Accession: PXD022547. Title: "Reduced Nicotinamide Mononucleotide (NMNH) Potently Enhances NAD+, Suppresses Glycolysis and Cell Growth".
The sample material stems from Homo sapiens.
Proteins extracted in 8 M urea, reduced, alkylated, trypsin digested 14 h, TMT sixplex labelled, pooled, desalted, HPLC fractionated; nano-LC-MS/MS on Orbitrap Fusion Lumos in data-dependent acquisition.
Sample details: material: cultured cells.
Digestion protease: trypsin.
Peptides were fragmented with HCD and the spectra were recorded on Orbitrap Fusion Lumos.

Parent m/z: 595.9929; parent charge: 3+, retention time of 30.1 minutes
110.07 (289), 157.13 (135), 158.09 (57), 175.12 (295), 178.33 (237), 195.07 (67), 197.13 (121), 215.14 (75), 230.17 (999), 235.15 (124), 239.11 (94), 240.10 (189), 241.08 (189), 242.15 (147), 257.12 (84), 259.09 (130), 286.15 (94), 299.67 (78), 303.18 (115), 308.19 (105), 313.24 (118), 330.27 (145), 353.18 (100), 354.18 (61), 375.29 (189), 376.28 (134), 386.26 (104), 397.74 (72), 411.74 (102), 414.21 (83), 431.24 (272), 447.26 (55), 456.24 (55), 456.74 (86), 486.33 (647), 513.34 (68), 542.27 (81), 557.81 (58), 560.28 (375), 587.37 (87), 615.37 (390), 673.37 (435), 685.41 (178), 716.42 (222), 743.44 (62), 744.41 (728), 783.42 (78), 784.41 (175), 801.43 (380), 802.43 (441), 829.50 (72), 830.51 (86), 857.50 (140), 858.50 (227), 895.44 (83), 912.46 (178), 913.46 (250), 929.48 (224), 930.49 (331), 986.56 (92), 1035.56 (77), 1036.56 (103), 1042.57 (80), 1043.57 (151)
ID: K[TMT6plex]QEELQQLEQQR, probability 99%
Elemental formula: C72[13C]4H129N22[15N]O26; Calculated mass: 1784.9584 Da; Mass error: -0.8 ppm; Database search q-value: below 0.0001; Taxon: Homo sapiens
Identified fragments:
y1	175.12
y2	303.18
y3	431.24
y4	560.28
y5	673.37
y6	801.43
y7	929.48
y8	1042.57
b2	486.33
b3	615.37
b3 2+	308.19
b4	744.41
b5	857.50
y1-NH3	158.09
y2-NH3	286.15
y3-NH3	414.21
y4-H2O	542.27
y7-NH3	912.46
y7-H2O 2+	456.24
b2-NH3 2+	235.15
b3-NH3 2+	299.67
a1	330.27
a3	587.37
a4	716.42
a5	829.50
EE-H2O internal	241.08
LQ internal	242.15
QQ internal	257.12
EE internal	259.09
intact tag	230.17